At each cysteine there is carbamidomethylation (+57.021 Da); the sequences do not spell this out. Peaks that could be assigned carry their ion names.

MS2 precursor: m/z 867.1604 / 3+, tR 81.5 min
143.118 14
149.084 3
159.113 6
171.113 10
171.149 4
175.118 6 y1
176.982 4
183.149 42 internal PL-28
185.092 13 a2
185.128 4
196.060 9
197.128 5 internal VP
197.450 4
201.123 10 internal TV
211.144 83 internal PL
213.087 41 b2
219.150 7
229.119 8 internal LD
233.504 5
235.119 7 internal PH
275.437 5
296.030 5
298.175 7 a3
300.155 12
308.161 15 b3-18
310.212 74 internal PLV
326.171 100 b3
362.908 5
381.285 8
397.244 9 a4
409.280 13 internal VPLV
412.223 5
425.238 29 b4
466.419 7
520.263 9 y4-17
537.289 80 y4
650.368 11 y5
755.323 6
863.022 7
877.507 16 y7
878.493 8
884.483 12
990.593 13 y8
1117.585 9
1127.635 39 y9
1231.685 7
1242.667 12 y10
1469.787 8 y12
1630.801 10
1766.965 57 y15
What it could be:
* DPLVPLVVPTVNLDHLNLIPHQR (confidence 99%)
Modifications: none
Precursor error: -2.0 ppm
Explained intensity: 80%
Bonds covered: 12 of 22
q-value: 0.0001
Source protein: Aspartate-semialdehyde dehydrogenase (MMYC01_207305, A0A175VYF7)
Location: 63-85
Taxon: Madurella mycetomatis
Observed mass: 2598.459 Da
Order not fixed by the main ion series: D1-P2, P5-V8, P9-V11, N12-L13, N17-L18, P20-Q22

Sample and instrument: The sample was obtained from Madurella mycetomatis. Recorded for this sample: strain: MM55; material: mycelia; treatment: iron limitation; time: 7 days; medium: iron-deplete yeast nitrogen base with glucose and glutamine, pH 6.5; extract: SDS lysate, FASP tryptic digest. Proteolytic enzyme: trypsin. Which instrument and fragmentation? Q Exactive and HCD.